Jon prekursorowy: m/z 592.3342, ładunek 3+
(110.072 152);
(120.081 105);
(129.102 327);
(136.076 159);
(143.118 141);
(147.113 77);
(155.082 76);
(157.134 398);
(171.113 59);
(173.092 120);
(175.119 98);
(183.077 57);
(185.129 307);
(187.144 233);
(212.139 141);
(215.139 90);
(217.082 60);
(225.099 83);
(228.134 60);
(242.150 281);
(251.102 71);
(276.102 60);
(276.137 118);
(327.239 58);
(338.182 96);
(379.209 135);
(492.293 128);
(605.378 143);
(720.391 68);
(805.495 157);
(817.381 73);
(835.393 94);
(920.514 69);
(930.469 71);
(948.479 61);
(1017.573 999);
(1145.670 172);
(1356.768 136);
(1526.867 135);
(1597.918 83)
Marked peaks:
120.08  imm F
143.12  internal GL-CO
157.13  a2
171.11  internal GL
175.12  y1
185.13  b2
217.08  internal DT
228.13  internal GLG
242.15  b3
276.10  internal GAM[+15.9949]
276.14  internal M[+15.9949]K
379.21  y3
492.29  y4
605.38  y5
805.50  y7
920.51  y8
1017.57  y9
1145.67  y10
1356.77  y13-CH4SO
1526.87  y15-CH4SO
1597.92  y16-CH4SO
Ranked matches: {"LAGLGAM[+15.9949]KPDTVLLGFR": 0.99}
Formula: C80H135N21O22S
Theoretical neutral mass: 1773.9811 Da
Error: -0.2 ppm
Share of listed intensity explained: 65%
Cleavages seen: 10 of 16
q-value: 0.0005
Observed mass: 1773.981 Da

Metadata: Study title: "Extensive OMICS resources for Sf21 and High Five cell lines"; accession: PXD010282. The study's record names Spodoptera frugiperda and Trichoplusia ni. Recorded for this sample: strain: Sf21; material: cells; extract: tryptic peptides, high pH reversed-phase prefractionated; method: MaxQuant Andromeda peak list, HCD FTMS. Protein digestion was performed with trypsin. Multiply charged fragments may be listed at their singly charged m/z, since the data were charge-deconvoluted.